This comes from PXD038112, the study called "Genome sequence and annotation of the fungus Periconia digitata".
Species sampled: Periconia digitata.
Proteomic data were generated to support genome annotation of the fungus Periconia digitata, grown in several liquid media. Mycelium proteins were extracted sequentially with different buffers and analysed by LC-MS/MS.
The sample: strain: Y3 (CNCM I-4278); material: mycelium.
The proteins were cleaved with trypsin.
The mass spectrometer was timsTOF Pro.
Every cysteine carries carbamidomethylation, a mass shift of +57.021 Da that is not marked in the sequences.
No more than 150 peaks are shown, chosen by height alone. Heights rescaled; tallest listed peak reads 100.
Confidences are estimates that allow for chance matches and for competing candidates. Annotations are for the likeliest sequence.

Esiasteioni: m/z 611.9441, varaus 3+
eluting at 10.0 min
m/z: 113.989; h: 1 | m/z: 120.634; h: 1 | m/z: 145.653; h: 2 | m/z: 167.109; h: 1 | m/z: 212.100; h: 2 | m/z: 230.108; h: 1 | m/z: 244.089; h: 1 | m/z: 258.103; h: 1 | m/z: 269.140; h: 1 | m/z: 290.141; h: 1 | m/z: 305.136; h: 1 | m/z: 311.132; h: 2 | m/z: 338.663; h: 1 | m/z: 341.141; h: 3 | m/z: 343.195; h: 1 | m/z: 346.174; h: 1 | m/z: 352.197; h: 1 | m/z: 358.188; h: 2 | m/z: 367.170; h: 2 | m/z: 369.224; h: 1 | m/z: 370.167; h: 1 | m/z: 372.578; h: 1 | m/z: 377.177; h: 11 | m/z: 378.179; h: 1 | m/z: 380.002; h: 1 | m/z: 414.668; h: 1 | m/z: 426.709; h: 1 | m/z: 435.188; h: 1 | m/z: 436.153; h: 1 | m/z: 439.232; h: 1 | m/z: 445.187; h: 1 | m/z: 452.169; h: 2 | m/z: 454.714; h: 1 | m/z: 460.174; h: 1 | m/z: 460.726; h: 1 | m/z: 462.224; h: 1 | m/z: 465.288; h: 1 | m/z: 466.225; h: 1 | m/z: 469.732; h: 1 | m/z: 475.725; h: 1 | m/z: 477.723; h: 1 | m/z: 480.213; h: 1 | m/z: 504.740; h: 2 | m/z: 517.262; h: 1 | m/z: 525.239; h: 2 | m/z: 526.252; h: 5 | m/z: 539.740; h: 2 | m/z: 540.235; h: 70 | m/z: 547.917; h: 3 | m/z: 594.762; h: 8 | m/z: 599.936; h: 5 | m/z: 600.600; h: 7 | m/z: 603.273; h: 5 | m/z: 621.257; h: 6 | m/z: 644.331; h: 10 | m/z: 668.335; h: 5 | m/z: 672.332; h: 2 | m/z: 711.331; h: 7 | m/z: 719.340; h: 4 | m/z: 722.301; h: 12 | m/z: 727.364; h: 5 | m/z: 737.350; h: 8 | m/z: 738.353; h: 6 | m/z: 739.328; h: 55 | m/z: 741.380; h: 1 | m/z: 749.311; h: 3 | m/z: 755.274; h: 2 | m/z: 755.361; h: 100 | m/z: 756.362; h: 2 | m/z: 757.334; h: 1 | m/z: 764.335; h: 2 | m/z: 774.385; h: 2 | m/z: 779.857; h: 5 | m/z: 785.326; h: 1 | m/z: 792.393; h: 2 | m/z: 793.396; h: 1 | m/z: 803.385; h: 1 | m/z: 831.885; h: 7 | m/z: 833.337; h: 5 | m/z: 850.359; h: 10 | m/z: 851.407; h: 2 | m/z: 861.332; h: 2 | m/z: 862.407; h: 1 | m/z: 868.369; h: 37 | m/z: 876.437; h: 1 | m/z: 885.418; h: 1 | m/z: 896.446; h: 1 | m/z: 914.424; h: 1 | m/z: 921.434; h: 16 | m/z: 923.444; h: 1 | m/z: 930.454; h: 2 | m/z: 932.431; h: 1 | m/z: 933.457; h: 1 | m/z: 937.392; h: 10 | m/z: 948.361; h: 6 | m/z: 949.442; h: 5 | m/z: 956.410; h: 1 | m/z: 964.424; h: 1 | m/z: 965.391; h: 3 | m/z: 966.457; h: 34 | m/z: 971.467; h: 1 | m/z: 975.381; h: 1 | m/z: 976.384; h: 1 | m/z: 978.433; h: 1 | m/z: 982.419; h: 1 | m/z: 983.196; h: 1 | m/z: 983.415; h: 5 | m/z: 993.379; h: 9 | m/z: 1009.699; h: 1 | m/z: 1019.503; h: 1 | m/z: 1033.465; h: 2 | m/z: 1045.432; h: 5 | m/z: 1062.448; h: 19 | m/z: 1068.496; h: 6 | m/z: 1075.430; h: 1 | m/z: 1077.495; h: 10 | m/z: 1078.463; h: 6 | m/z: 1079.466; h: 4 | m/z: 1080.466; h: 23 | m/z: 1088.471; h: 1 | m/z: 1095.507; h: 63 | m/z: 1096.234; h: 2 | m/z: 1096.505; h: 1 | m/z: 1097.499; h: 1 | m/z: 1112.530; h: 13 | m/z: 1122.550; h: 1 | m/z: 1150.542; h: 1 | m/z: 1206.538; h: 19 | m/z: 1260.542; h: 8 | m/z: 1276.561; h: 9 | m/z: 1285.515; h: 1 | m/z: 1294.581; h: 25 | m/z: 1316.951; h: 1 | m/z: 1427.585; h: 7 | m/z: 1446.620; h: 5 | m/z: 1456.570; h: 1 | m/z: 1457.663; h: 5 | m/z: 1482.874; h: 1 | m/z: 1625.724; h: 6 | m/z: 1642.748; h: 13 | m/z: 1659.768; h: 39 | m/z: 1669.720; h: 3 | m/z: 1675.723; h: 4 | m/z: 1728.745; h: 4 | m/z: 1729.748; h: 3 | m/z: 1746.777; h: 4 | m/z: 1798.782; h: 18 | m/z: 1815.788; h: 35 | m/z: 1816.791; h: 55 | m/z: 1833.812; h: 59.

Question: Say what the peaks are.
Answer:
- 290.141: y2 +DR
- 377.177: y3 +S
- 540.235: y4 +Y
- 739.328: y6 +QA
- 370.167: y6++
- 868.369: y7 +E
- 982.419: y8 +N
- 779.857: y13++
- 1659.768: y14 +T
- 1746.777: y15 +S
- 526.252: b5
- 755.361: b7 +TQ
- 426.709: b8++ +P
- 966.457: b9 +N
- 1095.507: b10 +E
- 1294.581: b12 +QA
- 1457.663: b13 +Y
- 722.301: y6-NH3
- 850.359: y7-H2O
- 964.424: y8-H2O
- 965.391: y8-NH3
- 1062.448: y9-NH3
- 1642.748: y14-NH3
- 1728.745: y15-H2O
- 258.103: b3-H2O
- 737.350: b7-H2O
- 949.442: b9-NH3
- 1077.495: b10-H2O
- 1078.463: b10-NH3
- 539.740: b10-NH3++
- 1206.538: b11-NH3
- 603.273: b11-H2O++
- 1276.561: b12-H2O
- 764.335: b14-NH3++
- 727.364: a7
- 1833.812: parent
- 212.100: int. PN
- 244.089: int. NE
- 341.141: int. PNE
- 352.197: int. TIH
- 367.170: int. HTQ
- 378.179: y3 isotope
- 738.353: b7-H2O isotope
- 756.362: b7 isotope
- 1079.466: b10-NH3 isotope
- 1096.505: b10 isotope
- 1729.748: y15-H2O isotope

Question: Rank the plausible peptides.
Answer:
1) SSTIHTQPNEQAYSDR | 99%

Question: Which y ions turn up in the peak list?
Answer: y2, y3, y4, y6, y7, y8, y13, y14 and y15.

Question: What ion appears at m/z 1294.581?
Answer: The peak at m/z 1294.581 is the ion b12, which here means the first 12 residues (SSTIHTQPNEQA), charge 1+.

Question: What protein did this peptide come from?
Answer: Ferric oxidoreductase domain-containing protein (PDIGIT_LOCUS2291, A0A9W4XQR3), residues 504 to 519.

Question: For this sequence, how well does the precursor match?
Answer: Compared with the calculated m/z (611.9502), the error amounts to -10.0 ppm.